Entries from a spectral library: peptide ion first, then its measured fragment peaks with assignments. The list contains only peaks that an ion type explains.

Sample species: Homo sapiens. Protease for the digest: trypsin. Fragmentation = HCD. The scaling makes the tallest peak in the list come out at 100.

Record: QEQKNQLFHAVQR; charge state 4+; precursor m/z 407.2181
110.072 <53%> = Imm-H
120.081 <19%> = Imm-F
175.119 <28%> = y1
209.106 <6%> = internal-HA
240.098 <19%> = b2-H2O
241.082 <12%> = b2-NH3
243.110 <6%> = internal-NQ
257.139 <8%> = internal-FH-CO
285.135 <19%> = internal-FH
286.152 <11%> = y2-NH3
303.178 <25%> = y2
305.676 <57%> = y5++
368.155 <10%> = b3-H2O
369.143 <4%> = b3-NH3
379.209 <23%> = y6++
402.247 <41%> = y3
435.751 <4%> = y7++
456.255 <5%> = y4-NH3
473.284 <100%> = y4
491.270 <13%> = y8-NH3++
496.249 <5%> = b4-H2O
556.805 <5%> = y9++
610.344 <38%> = y5
757.412 <20%> = y6
870.502 <4%> = y7
Probability: 99%

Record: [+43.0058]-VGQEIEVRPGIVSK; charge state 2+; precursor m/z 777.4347
129.102 <41%> = y1-H2O
130.086 <12%> = y1-NH3
143.081 <33%> = b1
147.112 <25%> = y1
155.081 <6%> = internal-PG
186.087 <25%> = internal-GQ
200.102 <13%> = b2
216.133 <16%> = y2-H2O
230.113 <12%> = internal-QE-CO
234.144 <60%> = y2
258.108 <8%> = internal-QE
311.134 <12%> = b3-NH3
315.129 <40%> = internal-GQE
328.161 <14%> = b3
333.212 <20%> = y3
440.175 <9%> = b4-NH3
457.202 <25%> = b4
549.334 <14%> = y10++
600.369 <27%> = y6
613.856 <7%> = y11++
668.879 <7%> = y12-H2O++
669.374 <11%> = y12-NH3++
677.884 <9%> = y12++
706.398 <44%> = y13++
756.471 <34%> = y7
768.920 <9%> = parent-NH3++
855.537 <50%> = y8
954.496 <13%> = b8
966.570 <8%> = y9-H2O
984.580 <100%> = y9
1097.662 <78%> = y10
1208.695 <14%> = y11-H2O
1221.652 <9%> = b11
1226.705 <84%> = y11
1292.727 <20%> = a12
1320.726 <10%> = b12
1394.765 <11%> = y13-NH3
1411.785 <49%> = y13
Probability: 99%

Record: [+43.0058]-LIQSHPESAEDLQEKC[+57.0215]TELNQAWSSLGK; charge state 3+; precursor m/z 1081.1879
129.102 <92%> = a1
157.097 <63%> = b1
159.091 <53%> = Imm-W
204.134 <92%> = y2
216.098 <22%> = internal-QS
225.099 <31%> = internal-SH
227.103 <25%> = internal-PE
242.150 <58%> = internal-IQ
270.180 <58%> = b2
317.217 <44%> = y3
329.181 <39%> = internal-IQS
404.250 <63%> = y4
467.261 <37%> = b4-H2O
491.282 <71%> = y5
594.338 <23%> = a5
622.332 <46%> = b5
629.239 <38%> = internal-PESAED
677.361 <86%> = y6
748.401 <35%> = y7
990.499 <73%> = y9
1103.584 <35%> = y10
1135.549 <28%> = b10
1136.548 <36%> = b10 iso1
1250.564 <81%> = b11
1310.614 <100%> = y23++
1333.674 <46%> = y12
1363.659 <36%> = b12
1493.713 <57%> = y13
1621.796 <47%> = y14
Probability: 99%

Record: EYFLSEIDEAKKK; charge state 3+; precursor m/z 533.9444
102.054 <18%> = a1
120.080 <100%> = Imm-F
129.102 <49%> = y1-H2O
130.085 <10%> = y1-NH3
136.075 <31%> = Imm-Y
147.112 <34%> = y1
189.086 <12%> = internal-SE-CO
201.122 <9%> = internal-LS
217.081 <17%> = internal-SE
233.164 <31%> = internal-FL-CO
261.159 <13%> = internal-FL
265.118 <61%> = a2
275.102 <7%> = b2-H2O
293.112 <17%> = b2
416.250 <10%> = y7++
422.172 <7%> = b3-H2O
480.774 <10%> = y8++
515.281 <10%> = y9-H2O++
524.286 <83%> = y9++
580.828 <46%> = y10++
603.383 <7%> = y5
654.363 <37%> = y11++
718.406 <30%> = y6
831.506 <17%> = y7
1047.568 <32%> = y9
Probability: 99%